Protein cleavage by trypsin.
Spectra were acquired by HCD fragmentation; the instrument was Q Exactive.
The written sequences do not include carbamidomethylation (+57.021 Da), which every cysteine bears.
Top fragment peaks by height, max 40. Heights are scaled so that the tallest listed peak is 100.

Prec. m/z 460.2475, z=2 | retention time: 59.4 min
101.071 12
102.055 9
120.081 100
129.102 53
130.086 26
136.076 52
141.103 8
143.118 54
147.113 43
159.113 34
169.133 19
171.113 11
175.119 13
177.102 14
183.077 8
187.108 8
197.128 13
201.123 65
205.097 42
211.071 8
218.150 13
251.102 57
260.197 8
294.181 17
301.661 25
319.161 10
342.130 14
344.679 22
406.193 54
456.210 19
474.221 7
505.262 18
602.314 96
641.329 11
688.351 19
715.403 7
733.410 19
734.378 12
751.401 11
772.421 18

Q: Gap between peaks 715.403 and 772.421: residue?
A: The two peaks differ by 57.018; this matches glycine (G), residue mass 57.021.

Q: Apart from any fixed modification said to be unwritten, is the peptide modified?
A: The answer is no.

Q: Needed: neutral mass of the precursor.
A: 918.480 Da, from (m/z − 1.00728) × 2.

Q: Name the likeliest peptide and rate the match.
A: FGLPVSGDK
Est. probability: 99%

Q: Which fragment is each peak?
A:
120.081 F immonium
129.102 y1-H2O+
130.086 y1-NH3+
143.118 int. GL-CO
147.113 y1+
159.113 int. VS-CO
169.133 int. PV-CO
171.113 int. GL
177.102 a2+
187.108 int. VS
197.128 int. PV
205.097 b2+
301.661 y6++
319.161 y3+
406.193 y4+
456.210 int. PVSGD
505.262 y5+
602.314 y6+
715.403 y7+
772.421 y8+

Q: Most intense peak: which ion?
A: m/z 120.081 is labelled F immonium, which refers to the immonium ion of phenylalanine.

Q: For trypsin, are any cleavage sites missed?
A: No site was missed.